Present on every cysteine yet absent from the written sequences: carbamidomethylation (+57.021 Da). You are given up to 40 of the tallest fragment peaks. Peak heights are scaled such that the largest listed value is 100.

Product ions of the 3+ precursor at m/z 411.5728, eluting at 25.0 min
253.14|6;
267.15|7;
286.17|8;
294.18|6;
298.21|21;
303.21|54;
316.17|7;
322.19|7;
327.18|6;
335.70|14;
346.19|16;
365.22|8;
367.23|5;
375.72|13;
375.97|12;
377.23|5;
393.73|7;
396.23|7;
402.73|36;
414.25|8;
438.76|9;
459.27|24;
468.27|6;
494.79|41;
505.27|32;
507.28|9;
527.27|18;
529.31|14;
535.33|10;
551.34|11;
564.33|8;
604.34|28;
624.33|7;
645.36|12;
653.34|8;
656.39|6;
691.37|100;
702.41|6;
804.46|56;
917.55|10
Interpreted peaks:
303.21	y2 +KR
505.27	y4 +SD
253.14	y4++
604.34	y5 +V
691.37	y6 +S
346.19	y6++
804.46	y7 +L
402.73	y7++
917.55	y8 +L
459.27	y8++
494.79	y9++ +A
551.34	y10++ +L
316.17	b3 +MLA
393.73	y7-H2O++
298.21	internal LAL
Top candidate: MLALLSVSDKR
Confidence: very strong
Alternatives: none
PTMs: none | Theoretical neutral mass: 1231.6958 Da | Precursor error: +0.6 ppm | Backbone bonds with an ion: 8 of 10 | Protein match: Bifunctional purine biosynthesis protein PurH (purH, Q1D898) | Protein positions: 1-11 | Organism: Myxococcus xanthus

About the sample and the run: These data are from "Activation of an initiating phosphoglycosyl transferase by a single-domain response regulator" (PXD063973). Organism of origin: Myxococcus xanthus DK 1622. Sample details: strain: DK1622 background; material: cells. Enzyme: trypsin. The instrument was Orbitrap Exploris 480, and the fragmentation method was HCD.